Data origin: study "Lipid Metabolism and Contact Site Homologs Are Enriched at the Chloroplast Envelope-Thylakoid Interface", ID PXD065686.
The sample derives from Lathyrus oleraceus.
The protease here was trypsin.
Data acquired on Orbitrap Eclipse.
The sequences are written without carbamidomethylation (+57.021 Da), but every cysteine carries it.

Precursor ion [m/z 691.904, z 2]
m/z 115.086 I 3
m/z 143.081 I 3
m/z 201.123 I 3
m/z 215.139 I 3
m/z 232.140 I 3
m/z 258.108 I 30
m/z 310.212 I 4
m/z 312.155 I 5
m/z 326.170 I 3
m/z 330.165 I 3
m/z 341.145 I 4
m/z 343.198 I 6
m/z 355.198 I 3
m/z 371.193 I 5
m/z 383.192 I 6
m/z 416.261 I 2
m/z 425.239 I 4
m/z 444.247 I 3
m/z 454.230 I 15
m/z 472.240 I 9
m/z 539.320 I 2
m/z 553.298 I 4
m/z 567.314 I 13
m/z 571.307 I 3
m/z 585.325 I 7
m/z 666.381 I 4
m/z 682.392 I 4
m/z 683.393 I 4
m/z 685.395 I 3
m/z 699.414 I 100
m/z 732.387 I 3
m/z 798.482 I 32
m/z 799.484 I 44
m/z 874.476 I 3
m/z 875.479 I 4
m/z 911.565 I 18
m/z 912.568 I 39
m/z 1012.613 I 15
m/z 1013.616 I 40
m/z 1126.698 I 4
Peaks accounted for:
y2	232.140
y4	416.261
y7	699.414
y8	798.482
y9	911.565
y10	1012.613
b2	143.081
b3	258.108
b4	371.193
b5	472.240
b6	585.325
y7-NH3	682.392
b5-H2O	454.230
b6-H2O	567.314
b7-H2O	666.381
a2	115.086
a4	343.198
a5	444.247
precursor-NH3^2	683.393
LT internal	215.139
LVP internal	310.212
DLT-H2O internal	312.155
DLT internal	330.165
PSVA internal	355.198
Proposed peptide: AADLTLVPSVAIGR - 99%
Molecular formula: C61H107N17O19 | Calculated monoisotopic mass: 1381.7929 Da | Explained intensity: 64% | Bonds covered: 8 of 13 | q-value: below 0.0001 | Species: Pisum sativum | Stretches of unproven order: P8-V10, A11-I12, G13-R14